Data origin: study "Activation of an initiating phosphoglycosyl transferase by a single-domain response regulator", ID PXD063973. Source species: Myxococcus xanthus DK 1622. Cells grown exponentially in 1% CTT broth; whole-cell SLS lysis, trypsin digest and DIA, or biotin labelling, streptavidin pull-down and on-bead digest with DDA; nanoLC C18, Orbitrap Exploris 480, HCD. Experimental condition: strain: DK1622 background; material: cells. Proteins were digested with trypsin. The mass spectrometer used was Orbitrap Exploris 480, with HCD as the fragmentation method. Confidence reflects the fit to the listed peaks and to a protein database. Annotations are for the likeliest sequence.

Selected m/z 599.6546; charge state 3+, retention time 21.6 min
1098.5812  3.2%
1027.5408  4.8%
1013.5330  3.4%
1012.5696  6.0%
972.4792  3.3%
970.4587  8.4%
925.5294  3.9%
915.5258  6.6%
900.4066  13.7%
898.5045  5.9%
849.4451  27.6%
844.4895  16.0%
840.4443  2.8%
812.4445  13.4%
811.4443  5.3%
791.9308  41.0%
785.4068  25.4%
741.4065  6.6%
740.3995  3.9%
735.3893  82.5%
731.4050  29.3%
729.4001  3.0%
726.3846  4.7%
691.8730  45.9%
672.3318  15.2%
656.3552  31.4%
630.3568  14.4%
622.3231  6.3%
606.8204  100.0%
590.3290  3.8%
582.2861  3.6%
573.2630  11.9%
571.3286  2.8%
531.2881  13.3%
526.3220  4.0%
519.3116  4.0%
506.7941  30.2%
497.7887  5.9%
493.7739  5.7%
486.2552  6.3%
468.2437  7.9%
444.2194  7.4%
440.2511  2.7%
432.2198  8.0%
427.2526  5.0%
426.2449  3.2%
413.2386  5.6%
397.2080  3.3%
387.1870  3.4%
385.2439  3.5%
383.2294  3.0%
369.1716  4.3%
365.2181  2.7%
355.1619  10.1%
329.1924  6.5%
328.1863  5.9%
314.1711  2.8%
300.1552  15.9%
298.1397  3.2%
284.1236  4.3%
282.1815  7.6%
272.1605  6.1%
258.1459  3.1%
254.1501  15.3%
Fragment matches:
630.3568,y6
493.7739,y9++ +AER
606.8204,y11++ +PE
656.3552,y12++ +V
691.8730,y13++ +A
735.3893,y14++ +S
791.9308,y15++ +L
849.4451,y16++ +D
328.1863,b3 +VDL
486.2552,b5 +SA
726.3846,y14-H2O++
840.4443,y16-H2O++
397.2080,b4-H2O
468.2437,b5-H2O
254.1501,internal LSA-H2O
258.1459,internal SAV
272.1605,internal LSA
298.1397,internal PEA
387.1870,internal DLSA
Rank 1: VDLSAVPEAERPSALSR
Estimated probability: 0.99
Other contenders: n/a
Modified residues: none; Chemical formula: C76H129N23O27; Error: -0.5 ppm; Stretches of unproven order: P7-E8, A9-R11, P12-R17
Probably mixed in: ADPALTVVGEAR/2 at m/z 599.83, with b3 284.1236, b4 355.1619, y4 432.2198, y5 531.2881, y7 731.4050, y8 844.4895, y9 915.5258